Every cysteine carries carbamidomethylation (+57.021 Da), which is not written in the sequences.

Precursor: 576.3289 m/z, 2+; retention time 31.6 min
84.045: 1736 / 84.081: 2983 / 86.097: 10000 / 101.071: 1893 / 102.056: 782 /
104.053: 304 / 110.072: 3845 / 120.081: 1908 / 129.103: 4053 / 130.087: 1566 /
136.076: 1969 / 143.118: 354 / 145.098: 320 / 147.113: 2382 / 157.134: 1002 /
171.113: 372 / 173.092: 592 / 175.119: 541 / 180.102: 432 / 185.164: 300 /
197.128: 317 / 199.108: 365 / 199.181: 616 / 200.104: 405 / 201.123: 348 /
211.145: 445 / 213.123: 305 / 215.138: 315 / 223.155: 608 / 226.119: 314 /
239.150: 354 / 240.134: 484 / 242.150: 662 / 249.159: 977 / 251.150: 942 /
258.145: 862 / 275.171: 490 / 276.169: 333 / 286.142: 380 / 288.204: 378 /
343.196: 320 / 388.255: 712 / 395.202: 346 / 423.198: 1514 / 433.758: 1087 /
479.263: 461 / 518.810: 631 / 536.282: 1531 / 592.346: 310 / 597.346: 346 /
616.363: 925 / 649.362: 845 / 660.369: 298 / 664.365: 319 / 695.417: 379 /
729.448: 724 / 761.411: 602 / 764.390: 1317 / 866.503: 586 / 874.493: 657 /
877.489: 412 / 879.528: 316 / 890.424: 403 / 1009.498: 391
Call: KESQYKLQK
Certainty: strong
Chemical formula: C51H86N14O16 | Calculated mass: 1150.6346 Da | Precursor mass error: +7.5 ppm | Bonds covered: 4 of 8 | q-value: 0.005 | Protein match: DNA polymerase III PolC-type (polC, B0MD54) | Taxon: Anaerostipes caccae
Peak identities: immonium L/I (86.097); y1-18 (129.103); immonium K-17 (84.081); y1 (147.113); immonium Y (136.076); immonium Q (101.071); immonium E-18 (84.045); y1-17 (130.087); b6 (764.390); b2 (258.145); immonium E (102.056); y3 (388.255); y2 (275.171); b2-18 (240.134)

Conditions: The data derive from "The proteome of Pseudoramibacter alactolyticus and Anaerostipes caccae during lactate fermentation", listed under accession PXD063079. Species listed for the study: Anaerostipes caccae and Pseudoramibacter alactolyticus. Recorded for this sample: material: cells; time: mid-exponential phase. Protease for the digest: trypsin. Fragmentation was carried out by HCD, with Q Exactive as the instrument.